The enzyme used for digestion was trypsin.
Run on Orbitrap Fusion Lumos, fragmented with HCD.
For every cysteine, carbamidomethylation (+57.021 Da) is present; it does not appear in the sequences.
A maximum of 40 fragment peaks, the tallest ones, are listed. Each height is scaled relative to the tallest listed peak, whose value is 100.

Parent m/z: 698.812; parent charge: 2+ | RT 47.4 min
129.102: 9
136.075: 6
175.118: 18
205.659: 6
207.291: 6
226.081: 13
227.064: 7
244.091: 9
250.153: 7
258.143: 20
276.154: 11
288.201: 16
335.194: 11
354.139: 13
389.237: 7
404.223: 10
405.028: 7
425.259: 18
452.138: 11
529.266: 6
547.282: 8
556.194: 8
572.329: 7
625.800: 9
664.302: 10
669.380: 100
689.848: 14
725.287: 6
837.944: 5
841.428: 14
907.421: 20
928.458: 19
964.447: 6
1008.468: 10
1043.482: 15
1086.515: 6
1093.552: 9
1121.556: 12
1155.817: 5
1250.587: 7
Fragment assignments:
y1 +R 175.118
y2 +I 288.201
y3 +H 425.259
y4 +F 572.329
y5 +P 669.380
y7 +GD 841.428
y8 +S 928.458
y9 +D 1043.482
b2 +[-17.0265]-QN 226.081
b3 +Q 354.139
b5 +DS 556.194
b4-NH3 452.138
int. QD 244.091
Hits:
  [-17.0265]-QNQDSGDPFHIR	0.99
Matched intensity: 52%; Bond coverage: 9 of 11; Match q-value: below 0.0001; Order taken from the database: Q1-N2, G6-D7